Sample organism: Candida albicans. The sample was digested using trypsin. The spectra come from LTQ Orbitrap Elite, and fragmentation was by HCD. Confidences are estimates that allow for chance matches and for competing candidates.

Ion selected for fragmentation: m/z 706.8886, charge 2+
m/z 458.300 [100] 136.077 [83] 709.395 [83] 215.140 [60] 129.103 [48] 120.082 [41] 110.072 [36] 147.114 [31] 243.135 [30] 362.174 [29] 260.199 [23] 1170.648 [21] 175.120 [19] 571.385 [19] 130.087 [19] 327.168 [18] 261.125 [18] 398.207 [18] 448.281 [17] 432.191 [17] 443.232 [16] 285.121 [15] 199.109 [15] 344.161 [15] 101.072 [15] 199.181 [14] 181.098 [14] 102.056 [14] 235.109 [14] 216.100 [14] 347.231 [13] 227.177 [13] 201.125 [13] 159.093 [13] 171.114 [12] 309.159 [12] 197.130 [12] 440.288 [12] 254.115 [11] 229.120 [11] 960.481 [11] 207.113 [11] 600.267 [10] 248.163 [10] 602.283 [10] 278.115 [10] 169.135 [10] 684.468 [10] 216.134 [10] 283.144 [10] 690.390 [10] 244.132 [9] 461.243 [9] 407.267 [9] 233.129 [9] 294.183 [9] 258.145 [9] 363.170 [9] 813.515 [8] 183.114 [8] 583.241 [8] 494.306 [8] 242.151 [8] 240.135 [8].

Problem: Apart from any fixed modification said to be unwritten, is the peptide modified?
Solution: None.

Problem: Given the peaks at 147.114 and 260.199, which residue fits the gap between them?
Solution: The gap equals 113.085 and corresponds to leucine or isoleucine (L/I), which has a residue mass of 113.084.

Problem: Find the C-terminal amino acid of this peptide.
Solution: The residue is lysine (K).

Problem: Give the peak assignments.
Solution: immonium E 102.056, y(1)-H2O 129.103, y(1)-NH3 130.087, y(1) 147.114, a(2) 215.140, b(2) 243.135, y(2) 260.199, y(4)-H2O 440.288, y(4) 458.300, y(5) 571.385, b(6)-NH3 583.241, b(6) 600.267, y(6) 684.468, y(7) 813.515, y(11) 1170.648

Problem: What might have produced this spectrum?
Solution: IEGGNEEIIPTIK [very high]